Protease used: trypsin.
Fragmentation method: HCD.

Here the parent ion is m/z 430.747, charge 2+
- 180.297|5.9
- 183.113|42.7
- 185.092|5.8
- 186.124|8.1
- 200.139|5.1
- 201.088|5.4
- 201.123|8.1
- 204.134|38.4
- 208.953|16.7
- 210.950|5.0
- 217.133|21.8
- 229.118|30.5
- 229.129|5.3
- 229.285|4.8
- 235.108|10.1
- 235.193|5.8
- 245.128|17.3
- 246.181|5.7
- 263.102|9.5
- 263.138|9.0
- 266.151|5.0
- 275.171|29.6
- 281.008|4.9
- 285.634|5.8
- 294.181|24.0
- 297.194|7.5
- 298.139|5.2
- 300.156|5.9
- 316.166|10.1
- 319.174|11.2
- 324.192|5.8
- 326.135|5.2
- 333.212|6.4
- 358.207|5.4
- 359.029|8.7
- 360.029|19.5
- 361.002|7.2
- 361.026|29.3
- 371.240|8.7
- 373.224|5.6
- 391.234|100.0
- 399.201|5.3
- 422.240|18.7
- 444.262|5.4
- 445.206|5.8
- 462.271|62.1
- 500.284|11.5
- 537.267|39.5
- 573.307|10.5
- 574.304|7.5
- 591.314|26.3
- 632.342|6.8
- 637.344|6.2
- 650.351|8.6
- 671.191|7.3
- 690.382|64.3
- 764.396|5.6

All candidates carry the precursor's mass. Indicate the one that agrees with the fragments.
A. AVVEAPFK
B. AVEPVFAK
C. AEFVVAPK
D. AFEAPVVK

Option A: AVVEAPFK. Matched ions (b and y): 5 for A, 2 for B, 1 for C and 1 for D.

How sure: 99%
Ions assigned:
  391.23 y3
  690.38 y6
  462.27 y4
  591.31 y5
  294.18 y2
  573.31 y5-H2O
  316.17 internal APF
  300.16 internal VEA
  445.21 internal EAPF
  373.22 y3-H2O
  444.26 y4-H2O
  298.14 internal EAP